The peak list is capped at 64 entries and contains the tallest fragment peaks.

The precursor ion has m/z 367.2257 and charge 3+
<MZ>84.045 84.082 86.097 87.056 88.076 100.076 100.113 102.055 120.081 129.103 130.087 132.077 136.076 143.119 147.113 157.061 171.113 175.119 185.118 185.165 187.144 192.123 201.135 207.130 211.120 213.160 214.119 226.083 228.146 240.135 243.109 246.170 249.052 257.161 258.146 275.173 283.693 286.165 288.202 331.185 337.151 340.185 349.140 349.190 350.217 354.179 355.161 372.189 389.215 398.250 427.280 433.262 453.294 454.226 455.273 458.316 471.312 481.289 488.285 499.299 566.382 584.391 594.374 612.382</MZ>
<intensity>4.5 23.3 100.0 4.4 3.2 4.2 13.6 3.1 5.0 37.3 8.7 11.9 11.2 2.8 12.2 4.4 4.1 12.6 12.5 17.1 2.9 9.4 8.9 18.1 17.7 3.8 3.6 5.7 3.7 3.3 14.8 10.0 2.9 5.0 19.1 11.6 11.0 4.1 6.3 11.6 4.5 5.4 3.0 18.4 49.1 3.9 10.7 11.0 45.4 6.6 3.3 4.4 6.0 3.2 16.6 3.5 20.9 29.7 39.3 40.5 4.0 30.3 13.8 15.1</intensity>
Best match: ARLGTLVNQK - near certain, 99%
Modifications: none; Monoisotopic mass: 1098.6509 Da; Precursor mass error: +3.9 ppm; Explained intensity: 61%; Bonds covered: 7 of 9; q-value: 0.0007
Annotation: [(84.05, "Q-NH3 immonium"), (84.08, "K-NH3 immonium"), (86.10, "L/I immonium"), (87.06, "N immonium"), (129.10, "y1-H2O"), (130.09, "y1-NH3"), (143.12, "int LG-CO"), (147.11, "y1"), (171.11, "int LG"), (185.17, "int LV-CO"), (211.12, "b2-NH3"), (213.16, "int LV"), (214.12, "int VN"), (228.15, "b2"), (243.11, "int NQ"), (257.16, "y2-H2O"), (258.15, "y2-NH3"), (275.17, "y2"), (372.19, "y3-NH3"), (389.22, "y3"), (398.25, "b4"), (481.29, "b5-H2O"), (488.29, "y4"), (499.30, "b5"), (584.39, "a6"), (594.37, "b6-H2O"), (612.38, "b6")]

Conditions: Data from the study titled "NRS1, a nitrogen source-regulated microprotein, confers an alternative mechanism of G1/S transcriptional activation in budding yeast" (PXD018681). The sample was sourced from Saccharomyces cerevisiae. The sample: strain: S288C (BY4741); material: cells; extract: anti-MYC immunoprecipitate. Cleavage enzyme: trypsin. The mass spectrometer used for acquisition was Q Exactive HF.